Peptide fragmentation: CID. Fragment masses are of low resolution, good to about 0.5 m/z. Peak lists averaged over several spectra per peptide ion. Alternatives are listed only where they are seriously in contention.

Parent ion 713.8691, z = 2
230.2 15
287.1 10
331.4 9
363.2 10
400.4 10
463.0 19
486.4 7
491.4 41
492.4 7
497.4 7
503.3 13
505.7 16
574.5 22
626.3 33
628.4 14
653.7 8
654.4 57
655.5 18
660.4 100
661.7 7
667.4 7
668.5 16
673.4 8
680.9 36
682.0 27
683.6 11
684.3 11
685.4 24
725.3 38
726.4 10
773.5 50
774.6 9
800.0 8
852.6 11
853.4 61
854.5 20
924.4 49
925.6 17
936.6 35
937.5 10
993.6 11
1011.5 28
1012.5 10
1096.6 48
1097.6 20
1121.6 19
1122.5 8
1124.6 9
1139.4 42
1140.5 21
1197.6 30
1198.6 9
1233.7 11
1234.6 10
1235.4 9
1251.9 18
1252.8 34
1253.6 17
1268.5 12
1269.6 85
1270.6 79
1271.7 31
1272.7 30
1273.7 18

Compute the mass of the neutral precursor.
Taking the proton mass 1.00728 off the m/z and then multiplying by 2 gives 1425.724 Da.

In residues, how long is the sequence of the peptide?
The peptide is 10 residues long.

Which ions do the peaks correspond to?
331.4: b1
486.4: y4-NH3
491.4: b2
492.4: b2 isotope
503.3: y4
574.5: y5
626.3: a3
654.4: b3
655.5: b3 isotope
684.3: y6-H2O
685.4: y6-NH3
725.3: b4
726.4: b4 isotope
773.5: y7
774.6: y7 isotope
853.4: b5
854.5: b5 isotope
924.4: b6
925.6: b6 isotope
936.6: y8
937.5: y8 isotope
993.6: b7-H2O
1011.5: b7
1012.5: b7 isotope
1096.6: y9
1097.6: y9 isotope
1121.6: b8-H2O
1139.4: b8
1140.5: b8 isotope
1252.8: b9
1253.6: b9 isotope

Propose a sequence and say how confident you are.
[TMT6plex]-TC[Carbamidomethyl]YAQASQIR (confident, 99%)

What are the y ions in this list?
y4, y5, y7, y8 and y9.

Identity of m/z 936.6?
m/z 936.6 is identified as y8, representing the last 8 residues (YAQASQIR), charge 1+.

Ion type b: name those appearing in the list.
b1, b2, b3, b4, b5, b6, b7, b8 and b9.